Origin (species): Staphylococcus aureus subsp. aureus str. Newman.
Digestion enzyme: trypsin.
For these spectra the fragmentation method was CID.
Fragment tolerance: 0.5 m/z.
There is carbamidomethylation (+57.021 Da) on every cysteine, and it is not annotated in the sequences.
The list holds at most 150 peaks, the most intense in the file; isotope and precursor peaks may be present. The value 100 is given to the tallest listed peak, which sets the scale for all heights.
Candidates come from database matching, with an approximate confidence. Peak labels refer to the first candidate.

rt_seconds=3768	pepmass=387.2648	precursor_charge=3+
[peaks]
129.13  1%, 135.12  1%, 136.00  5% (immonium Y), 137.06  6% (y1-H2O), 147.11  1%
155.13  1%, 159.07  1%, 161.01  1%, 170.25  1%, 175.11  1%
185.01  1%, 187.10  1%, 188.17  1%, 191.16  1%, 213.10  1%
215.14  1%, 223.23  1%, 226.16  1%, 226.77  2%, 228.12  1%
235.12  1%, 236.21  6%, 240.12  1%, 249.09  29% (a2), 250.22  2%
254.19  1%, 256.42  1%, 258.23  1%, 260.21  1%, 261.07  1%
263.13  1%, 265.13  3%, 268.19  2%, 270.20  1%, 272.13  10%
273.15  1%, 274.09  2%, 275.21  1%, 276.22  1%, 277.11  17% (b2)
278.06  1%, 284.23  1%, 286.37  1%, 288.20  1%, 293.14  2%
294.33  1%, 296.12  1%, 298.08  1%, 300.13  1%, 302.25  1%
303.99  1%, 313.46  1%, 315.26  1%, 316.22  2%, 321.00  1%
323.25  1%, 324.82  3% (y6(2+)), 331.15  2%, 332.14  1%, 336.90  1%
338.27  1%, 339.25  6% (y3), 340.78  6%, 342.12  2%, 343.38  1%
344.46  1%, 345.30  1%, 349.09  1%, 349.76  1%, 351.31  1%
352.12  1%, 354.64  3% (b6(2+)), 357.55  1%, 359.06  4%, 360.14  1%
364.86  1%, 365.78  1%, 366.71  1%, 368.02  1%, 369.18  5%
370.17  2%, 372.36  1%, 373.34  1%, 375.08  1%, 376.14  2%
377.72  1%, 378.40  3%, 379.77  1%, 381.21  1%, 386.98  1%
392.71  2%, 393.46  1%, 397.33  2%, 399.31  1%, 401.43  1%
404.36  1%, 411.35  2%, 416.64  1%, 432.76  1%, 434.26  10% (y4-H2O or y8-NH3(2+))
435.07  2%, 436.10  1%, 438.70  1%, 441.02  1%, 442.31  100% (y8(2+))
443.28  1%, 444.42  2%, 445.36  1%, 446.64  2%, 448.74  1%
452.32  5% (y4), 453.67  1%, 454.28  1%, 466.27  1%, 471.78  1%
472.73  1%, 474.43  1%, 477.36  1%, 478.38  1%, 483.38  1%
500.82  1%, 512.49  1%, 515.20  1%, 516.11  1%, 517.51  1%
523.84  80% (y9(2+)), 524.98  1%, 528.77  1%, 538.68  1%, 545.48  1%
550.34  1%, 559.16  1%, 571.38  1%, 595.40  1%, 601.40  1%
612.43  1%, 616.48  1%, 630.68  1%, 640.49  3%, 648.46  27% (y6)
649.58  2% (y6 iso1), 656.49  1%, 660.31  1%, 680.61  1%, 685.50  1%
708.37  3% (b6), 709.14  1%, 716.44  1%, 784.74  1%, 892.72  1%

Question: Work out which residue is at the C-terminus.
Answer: Lysine (K).

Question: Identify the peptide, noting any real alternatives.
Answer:
* LYVK(+8.01)PVLALK(+8.01), probability 99%

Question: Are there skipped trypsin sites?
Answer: None were missed.